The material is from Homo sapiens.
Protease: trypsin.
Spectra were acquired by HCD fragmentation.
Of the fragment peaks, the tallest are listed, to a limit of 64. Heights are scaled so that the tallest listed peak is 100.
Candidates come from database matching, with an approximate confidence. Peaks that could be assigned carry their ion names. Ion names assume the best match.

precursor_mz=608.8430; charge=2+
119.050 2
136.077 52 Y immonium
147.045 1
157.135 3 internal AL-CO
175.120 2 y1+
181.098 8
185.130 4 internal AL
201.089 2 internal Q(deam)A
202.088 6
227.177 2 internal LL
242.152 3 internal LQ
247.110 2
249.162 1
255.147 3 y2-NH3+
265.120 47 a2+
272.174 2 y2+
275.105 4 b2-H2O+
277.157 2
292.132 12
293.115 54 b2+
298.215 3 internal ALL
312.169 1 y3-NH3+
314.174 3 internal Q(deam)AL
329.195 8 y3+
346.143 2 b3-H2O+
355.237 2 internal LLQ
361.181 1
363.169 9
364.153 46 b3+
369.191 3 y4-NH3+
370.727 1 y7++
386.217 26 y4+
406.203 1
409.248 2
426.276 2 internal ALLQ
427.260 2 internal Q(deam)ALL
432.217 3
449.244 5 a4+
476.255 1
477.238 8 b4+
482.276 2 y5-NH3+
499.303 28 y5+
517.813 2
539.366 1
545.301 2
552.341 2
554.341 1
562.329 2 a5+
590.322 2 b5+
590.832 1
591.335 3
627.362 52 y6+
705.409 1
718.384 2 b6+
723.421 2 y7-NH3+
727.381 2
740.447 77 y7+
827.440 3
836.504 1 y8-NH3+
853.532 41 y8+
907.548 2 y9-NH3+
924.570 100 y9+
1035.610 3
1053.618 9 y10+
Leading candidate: YQ(deam)ALLQLGGPR
Confidence: 99%
Lower-ranked matches: none close
Calculated mass: 1215.6612 Da; Precursor mass error: +8.4 ppm; Intensity explained: 89%; Organism: Homo sapiens; Neutral mass: 1215.671 Da; Residues the ladder does not order: none